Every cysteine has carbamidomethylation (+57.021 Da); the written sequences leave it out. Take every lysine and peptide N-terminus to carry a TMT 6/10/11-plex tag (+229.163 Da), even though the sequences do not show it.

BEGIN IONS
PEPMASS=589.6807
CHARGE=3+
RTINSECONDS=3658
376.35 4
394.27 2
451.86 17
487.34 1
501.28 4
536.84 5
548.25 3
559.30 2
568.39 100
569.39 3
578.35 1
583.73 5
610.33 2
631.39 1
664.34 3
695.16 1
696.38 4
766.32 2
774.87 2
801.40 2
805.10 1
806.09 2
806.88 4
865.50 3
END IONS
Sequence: KTVDVAM(+15.99)GDK
P(correct): 99%
Not ruled out: n/a
Mods: oxidation on M7; Calculated monoisotopic mass: 1766.0217 Da; Matched intensity: 27%; Bonds covered: 5 of 9; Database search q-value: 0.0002; Protein: Ribosomal protein L28 (PAPYR_7201, A0ABQ8UG46); Taxon: Paratrimastix pyriformis; Precursor neutral mass: 1766.020 Da; Residues the ladder does not order: K1-D4, G8-D9
Interpreted peaks: 376.35 -> y1, 451.86 -> b4²⁺, 501.28 -> b5²⁺, 536.84 -> b6²⁺, 548.25 -> y3, 583.73 -> precursor-H2O³⁺, 696.38 -> b9²⁺, 766.32 -> y5, 865.50 -> y6

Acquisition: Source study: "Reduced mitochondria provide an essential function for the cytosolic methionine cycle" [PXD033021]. Sample organism: Paratrimastix pyriformis. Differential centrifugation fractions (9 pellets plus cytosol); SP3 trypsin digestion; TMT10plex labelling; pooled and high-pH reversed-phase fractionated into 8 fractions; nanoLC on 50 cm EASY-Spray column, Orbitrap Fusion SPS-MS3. The sample: material: cells; tmt channels: differential centrifugation subcellular fractions (LOPIT). Digestion protease: trypsin. Setup: Orbitrap Fusion, CID. Expect fragment mass errors of up to 0.5 m/z.